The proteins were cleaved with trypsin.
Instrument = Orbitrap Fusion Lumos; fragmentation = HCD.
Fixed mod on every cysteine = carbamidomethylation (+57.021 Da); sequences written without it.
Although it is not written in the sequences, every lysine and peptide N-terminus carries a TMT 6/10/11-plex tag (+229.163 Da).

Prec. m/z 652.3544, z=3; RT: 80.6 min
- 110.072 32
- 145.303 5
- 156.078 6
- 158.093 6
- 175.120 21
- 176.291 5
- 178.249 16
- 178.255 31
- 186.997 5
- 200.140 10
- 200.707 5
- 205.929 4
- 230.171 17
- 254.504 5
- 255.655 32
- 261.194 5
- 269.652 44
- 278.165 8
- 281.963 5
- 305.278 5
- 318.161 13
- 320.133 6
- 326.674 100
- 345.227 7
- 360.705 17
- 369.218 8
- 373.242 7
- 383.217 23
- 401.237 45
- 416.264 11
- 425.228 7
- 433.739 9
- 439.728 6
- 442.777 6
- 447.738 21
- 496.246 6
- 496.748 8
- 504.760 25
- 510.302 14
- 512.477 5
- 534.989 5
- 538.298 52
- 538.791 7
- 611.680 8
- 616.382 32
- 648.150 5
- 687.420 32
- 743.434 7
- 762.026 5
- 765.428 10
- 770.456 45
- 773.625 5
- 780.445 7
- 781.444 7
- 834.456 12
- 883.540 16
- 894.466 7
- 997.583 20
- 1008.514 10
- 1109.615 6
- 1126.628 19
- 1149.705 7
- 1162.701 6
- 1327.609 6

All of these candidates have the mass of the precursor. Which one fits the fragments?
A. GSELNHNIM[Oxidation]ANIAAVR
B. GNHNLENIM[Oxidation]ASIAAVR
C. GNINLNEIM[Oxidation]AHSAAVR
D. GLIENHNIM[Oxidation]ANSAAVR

GNHNLENIM[Oxidation]ASIAAVR, listed as B. b and y ions that find a matching peak: 3 for A, 16 for B, 4 for C and 3 for D.

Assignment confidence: 0.99
Fragment matches:
* 175.120 = y_1
* 345.227 = y_3
* 416.264 = y_4
* 616.382 = y_6
* 687.420 = y_7
* 834.456 = y_8
* 401.237 = b_2
* 538.298 = b_3
* 269.652 = b_3 2+
* 326.674 = b_4 2+
* 765.428 = b_5
* 383.217 = b_5 2+
* 894.466 = b_6
* 447.738 = b_6 2+
* 1008.514 = b_7
* 504.760 = b_7 2+
* 158.093 = y_1-NH3
* 770.456 = y_8-CH4SO
* 883.540 = y_9-CH4SO
* 997.583 = y_10-CH4SO
* 1126.628 = y_11-CH4SO
* 318.161 = b_4-NH3 2+
* 496.246 = b_7-NH3 2+
* 373.242 = a_2
* 510.302 = a_3
* 110.072 = immonium H
* 230.171 = tag ion